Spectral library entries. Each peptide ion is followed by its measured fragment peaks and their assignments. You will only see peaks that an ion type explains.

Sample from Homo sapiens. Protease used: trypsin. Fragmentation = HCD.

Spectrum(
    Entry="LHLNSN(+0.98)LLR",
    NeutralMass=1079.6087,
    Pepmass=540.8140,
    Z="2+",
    peaks=[(110.072,226,"imm H"),(158.093,12,"y1-17"),(175.120,122,"y1"),(223.157,231,"a2"),(228.135,13,"internal LN"),(251.152,868,"b2"),(271.178,31,"y2-17"),(288.206,14,"y2"),(332.167,15,"b6-17(2+)"),(346.226,29,"b3-18"),(364.236,184,"b3"),(401.289,389,"y3"),(475.266,17,"y8-18(2+)"),(475.760,31,"y8-17(2+)"),(478.282,12,"b4"),(484.273,526,"y8(2+)"),(516.321,63,"y4"),(532.304,44,"precursor-17(2+)"),(603.351,82,"y5"),(680.347,24,"b6"),(700.369,37,"y6-17"),(717.394,449,"y6"),(813.453,39,"y7-17"),(830.478,1000,"y7"),(967.541,13,"y8")]
)
Posterior probability: 0.99

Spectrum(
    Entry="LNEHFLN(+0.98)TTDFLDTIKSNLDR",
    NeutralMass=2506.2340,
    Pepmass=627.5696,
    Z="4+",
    peaks=[(102.056,145,"imm E"),(110.071,148,"imm H"),(120.081,1000,"imm F"),(175.119,414,"y1"),(187.144,104,"internal TI-28"),(189.088,199,"internal N(+0.98)T-28"),(197.128,194,"internal TI-18"),(201.124,132,"internal LN(+0.98)-28"),(215.139,523,"internal TI"),(217.082,315,"internal N(+0.98)T"),(228.135,134,"b2"),(229.119,114,"internal LN(+0.98)"),(233.165,163,"internal FL-28"),(235.108,193,"internal DF-28"),(249.098,83,"internal EH-18"),(261.160,96,"internal FL"),(263.103,146,"internal DF"),(267.109,131,"internal EH"),(312.154,77,"b5-18(2+)"),(330.167,80,"internal LN(+0.98)T"),(363.139,74,"internal NEH-18"),(364.149,101,"internal TDF"),(366.704,168,"y6(2+)"),(376.187,87,"internal FLN(+0.98)"),(381.151,139,"internal NEH"),(414.177,94,"internal EHF"),(466.238,86,"a4"),(473.768,206,"y8(2+)"),(494.236,210,"b4"),(513.249,75,"internal HFLN(+0.98)"),(517.272,131,"y4"),(522.771,115,"y9-17(2+)"),(531.283,483,"y9(2+)"),(587.825,475,"y10(2+)"),(604.305,692,"y5"),(613.309,166,"a5"),(624.272,107,"b5-17"),(641.302,390,"b5"),(661.359,714,"y11(2+)"),(718.872,605,"y12(2+)"),(732.399,710,"y6"),(754.386,295,"b6"),(760.398,78,"y13-18(2+)"),(769.396,592,"y13(2+)"),(819.918,147,"y14(2+)"),(820.422,197,"y14(2+) iso1"),(845.484,240,"y7"),(868.433,74,"y15-18(2+)"),(869.414,176,"b7"),(877.434,243,"y15(2+)"),(933.981,119,"y16(2+)"),(946.536,283,"y8"),(952.451,131,"b8-18"),(970.458,137,"b8"),(1061.559,483,"y9"),(1174.639,141,"y10")]
)
Posterior probability: 0.99

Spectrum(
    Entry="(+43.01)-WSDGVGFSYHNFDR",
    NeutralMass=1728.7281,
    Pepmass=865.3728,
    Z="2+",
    peaks=[(120.080,51,"imm F"),(129.102,110,"internal GV-28"),(136.076,55,"imm Y"),(157.097,22,"internal GV"),(158.092,28,"y1-17"),(159.091,562,"imm W"),(175.119,331,"y1"),(202.097,209,"a1"),(203.066,34,"internal SD"),(230.092,264,"b1"),(252.109,40,"internal HN"),(260.087,135,"internal SDG"),(272.123,30,"internal DGV"),(274.119,53,"internal GFS-18"),(290.146,56,"y2"),(292.129,25,"internal GFS"),(301.129,22,"internal YH"),(317.124,68,"b2"),(329.146,22,"internal DGVG"),(359.156,28,"internal SDGV"),(388.161,27,"internal SYH"),(414.139,43,"b3-18"),(432.150,41,"b3"),(437.213,108,"y3"),(469.708,46,"y7(2+)"),(471.161,32,"b4-18"),(489.172,201,"b4"),(514.203,48,"internal HNFD"),(534.229,53,"y4-17"),(543.244,40,"y8(2+)"),(551.256,273,"y4"),(563.245,25,"y9-17(2+)"),(571.753,160,"y9(2+)"),(588.239,34,"b5"),(621.285,39,"y10(2+)"),(649.798,77,"y11(2+)"),(671.292,39,"y5-17"),(688.314,280,"y5"),(750.827,46,"y13(2+)"),(851.378,226,"y6"),(921.387,42,"y7-17"),(938.409,469,"y7"),(1085.478,204,"y8"),(1125.474,95,"y9-17"),(1142.499,1000,"y9"),(1241.565,123,"y10"),(1298.588,257,"y11"),(1396.593,23,"y12-17"),(1413.614,123,"y12"),(1482.650,32,"y13-18"),(1483.624,32,"y13-17"),(1500.648,268,"y13")]
)
Posterior probability: 0.99

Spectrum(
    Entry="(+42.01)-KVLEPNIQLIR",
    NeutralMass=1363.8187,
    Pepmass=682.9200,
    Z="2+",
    peaks=[(143.119,155,"a1"),(171.114,17,"b1"),(175.120,168,"y1"),(185.166,47,"internal VL-28"),(199.109,22,"internal EP-28"),(212.104,80,"internal PN"),(213.161,22,"internal VL"),(215.140,57,"internal LE-28"),(227.104,52,"internal EP"),(242.187,893,"a2"),(243.134,28,"internal LE"),(270.183,370,"b2"),(288.204,47,"y2"),(325.190,46,"internal PNI"),(365.257,45,"b3-18"),(383.268,192,"b3"),(401.288,27,"y3"),(427.270,14,"y7(2+)"),(453.248,23,"internal PNIQ"),(512.320,49,"y4-17"),(529.348,60,"y4"),(566.333,21,"internal PNIQL"),(642.433,25,"y5"),(756.474,21,"y6"),(836.507,45,"y7-17"),(853.530,1000,"y7"),(964.558,45,"b8"),(982.573,236,"y8"),(1095.658,607,"y9"),(1194.725,53,"y10")]
)
Posterior probability: 0.85
Runners-up: K(+42.01)VLEPNIQLIR (0.15)